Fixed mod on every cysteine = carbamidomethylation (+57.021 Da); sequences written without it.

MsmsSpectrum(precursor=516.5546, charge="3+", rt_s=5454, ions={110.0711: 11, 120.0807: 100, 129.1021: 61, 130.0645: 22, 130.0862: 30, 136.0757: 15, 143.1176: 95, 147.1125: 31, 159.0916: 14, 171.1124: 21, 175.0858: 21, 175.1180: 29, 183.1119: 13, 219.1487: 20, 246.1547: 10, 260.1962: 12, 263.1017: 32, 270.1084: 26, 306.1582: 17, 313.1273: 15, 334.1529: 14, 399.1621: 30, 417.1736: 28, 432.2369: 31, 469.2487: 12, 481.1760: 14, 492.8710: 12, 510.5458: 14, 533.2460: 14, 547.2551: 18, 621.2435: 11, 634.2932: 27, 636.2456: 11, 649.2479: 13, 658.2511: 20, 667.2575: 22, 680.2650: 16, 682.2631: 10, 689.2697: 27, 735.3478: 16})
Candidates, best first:
#1 AVTSIDGMTSDWAR plus a calcium ion in place of two protons (+37.947 Da), site not determined 90%
Source protein: GMP synthase [glutamine-hydrolyzing] (guaA, A0ABN3Z535) | Residues: 462-475 | Neutral mass: 1546.642 Da
Marked peaks: 143.1176 is a2 | 159.0916 is W immonium | 171.1124 is b2 | 175.1180 is y1 | 246.1547 is y2 | 432.2369 is y3 | 492.8710 is y13^3+ | 510.5458 is precursor-H2O^3+ | 547.2551 is y4 | 634.2932 is y5 | 680.2650 is y12-H2O^2+ | 682.2631 is b7 | 689.2697 is y12^2+ | 735.3478 is y6

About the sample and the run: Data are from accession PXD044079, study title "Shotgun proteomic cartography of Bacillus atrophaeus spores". The sample originates from Bacillus atrophaeus ATCC 9372. Recorded for this sample: strain: ATCC 9372; material: spores; extract: SDS-PAGE single band, trypsin digest. The protease here was trypsin. Run on Q Exactive HF.